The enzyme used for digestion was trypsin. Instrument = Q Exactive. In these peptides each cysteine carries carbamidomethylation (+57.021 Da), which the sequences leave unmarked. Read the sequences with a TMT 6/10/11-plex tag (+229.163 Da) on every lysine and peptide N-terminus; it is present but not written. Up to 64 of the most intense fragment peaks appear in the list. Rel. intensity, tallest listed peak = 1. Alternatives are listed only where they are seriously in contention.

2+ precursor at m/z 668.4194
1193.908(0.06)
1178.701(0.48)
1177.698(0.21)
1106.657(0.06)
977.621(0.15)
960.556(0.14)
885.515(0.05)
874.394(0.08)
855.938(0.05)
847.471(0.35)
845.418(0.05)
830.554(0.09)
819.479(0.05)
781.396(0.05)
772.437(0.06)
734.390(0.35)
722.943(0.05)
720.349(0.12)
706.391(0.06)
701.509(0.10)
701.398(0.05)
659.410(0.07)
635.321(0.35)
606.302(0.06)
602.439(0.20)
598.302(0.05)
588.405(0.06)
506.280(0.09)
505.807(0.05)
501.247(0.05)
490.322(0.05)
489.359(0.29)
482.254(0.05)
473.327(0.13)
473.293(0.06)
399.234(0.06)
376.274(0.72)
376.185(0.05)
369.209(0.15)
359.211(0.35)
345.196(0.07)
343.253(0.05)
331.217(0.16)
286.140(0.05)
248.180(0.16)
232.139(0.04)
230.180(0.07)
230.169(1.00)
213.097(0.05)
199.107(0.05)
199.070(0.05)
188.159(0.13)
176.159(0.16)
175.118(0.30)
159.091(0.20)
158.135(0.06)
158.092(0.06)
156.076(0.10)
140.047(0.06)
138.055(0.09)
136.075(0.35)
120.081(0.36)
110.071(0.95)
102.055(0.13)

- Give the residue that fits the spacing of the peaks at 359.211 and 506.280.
  The step is 147.069; phenylalanine (F) has residue mass 147.068 and matches it.

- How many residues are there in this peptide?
  Peptide length = 7 residues.

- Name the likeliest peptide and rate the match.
  EFIDIIK
Chance of being right: 90%

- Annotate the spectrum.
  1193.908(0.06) unassigned
1178.701(0.48) unassigned
1177.698(0.21) unassigned
1106.657(0.06) unassigned
977.621(0.15) y6+
960.556(0.14) b6+
885.515(0.05) unassigned
874.394(0.08) unassigned
855.938(0.05) unassigned
847.471(0.35) b5+
845.418(0.05) unassigned
830.554(0.09) y5+
819.479(0.05) a5+
781.396(0.05) unassigned
772.437(0.06) unassigned
734.390(0.35) b4+
722.943(0.05) unassigned
720.349(0.12) unassigned
706.391(0.06) a4+
701.509(0.10) unassigned
701.398(0.05) unassigned
659.410(0.07) precursor-H2O++
635.321(0.35) unassigned
606.302(0.06) unassigned
602.439(0.20) y3+
598.302(0.05) unassigned
588.405(0.06) unassigned
506.280(0.09) b2+
505.807(0.05) unassigned
501.247(0.05) unassigned
490.322(0.05) unassigned
489.359(0.29) y2+
482.254(0.05) unassigned
473.327(0.13) unassigned
473.293(0.06) unassigned
399.234(0.06) unassigned
376.274(0.72) y1+
376.185(0.05) FID internal
369.209(0.15) unassigned
359.211(0.35) b1+
345.196(0.07) unassigned
343.253(0.05) unassigned
331.217(0.16) a1+
286.140(0.05) unassigned
248.180(0.16) unassigned
232.139(0.04) unassigned
230.180(0.07) unassigned
230.169(1.00) tag ion
213.097(0.05) unassigned
199.107(0.05) unassigned
199.070(0.05) unassigned
188.159(0.13) unassigned
176.159(0.16) unassigned
175.118(0.30) unassigned
159.091(0.20) unassigned
158.135(0.06) unassigned
158.092(0.06) unassigned
156.076(0.10) unassigned
140.047(0.06) unassigned
138.055(0.09) unassigned
136.075(0.35) unassigned
120.081(0.36) Imm-F
110.071(0.95) unassigned
102.055(0.13) Imm-E

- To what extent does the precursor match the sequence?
  The theoretical m/z is 668.4180, which gives an error of +2.0 ppm.

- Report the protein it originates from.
  Deoxyribonuclease TATDN1 (NEMVEDRAFT_v1g81932, A7RI60), residues 146 to 152.

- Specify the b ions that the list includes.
  b1, b2, b4, b5 and b6.